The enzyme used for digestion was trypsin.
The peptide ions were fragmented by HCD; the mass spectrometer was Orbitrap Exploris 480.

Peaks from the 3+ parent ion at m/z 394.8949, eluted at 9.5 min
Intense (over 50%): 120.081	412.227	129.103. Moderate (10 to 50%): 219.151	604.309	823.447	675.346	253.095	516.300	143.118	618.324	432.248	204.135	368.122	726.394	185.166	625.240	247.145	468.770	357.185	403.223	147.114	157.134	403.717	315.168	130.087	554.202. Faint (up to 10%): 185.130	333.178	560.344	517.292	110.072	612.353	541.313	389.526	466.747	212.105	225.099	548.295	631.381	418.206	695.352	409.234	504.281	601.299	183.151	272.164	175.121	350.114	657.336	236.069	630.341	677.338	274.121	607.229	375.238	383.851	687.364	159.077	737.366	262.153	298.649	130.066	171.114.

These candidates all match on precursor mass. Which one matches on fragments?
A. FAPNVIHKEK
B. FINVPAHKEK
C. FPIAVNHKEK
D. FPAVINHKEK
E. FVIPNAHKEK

It's E: FVIPNAHKEK.

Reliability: 0.99
Labelled peaks: 110.072 -> imm. H, 120.081 -> imm. F, 129.103 -> y1-H2O+, 130.087 -> y1-NH3+, 147.114 -> y1+, 212.105 -> int. PN, 219.151 -> a2+, 247.145 -> b2+, 262.153 -> y4-H2O++, 403.223 -> y7-H2O++, 403.717 -> y7-NH3++, 412.227 -> y7++, 468.770 -> y8++, 541.313 -> y4+, 548.295 -> int. PNAHK, 612.353 -> y5+, 677.338 -> int. PNAHKE, 726.394 -> y6+, 823.447 -> y7+
Probable second peptide in the scan: DHDWAKVEGK, charge 3, m/z 395.53; its peaks: 204.135 -> y2+, 253.095 -> b2+, 333.178 -> y3+, 368.122 -> b3+, 432.248 -> y4+, 554.202 -> b4+, 560.344 -> y5+, 625.240 -> b5+, 631.381 -> y6+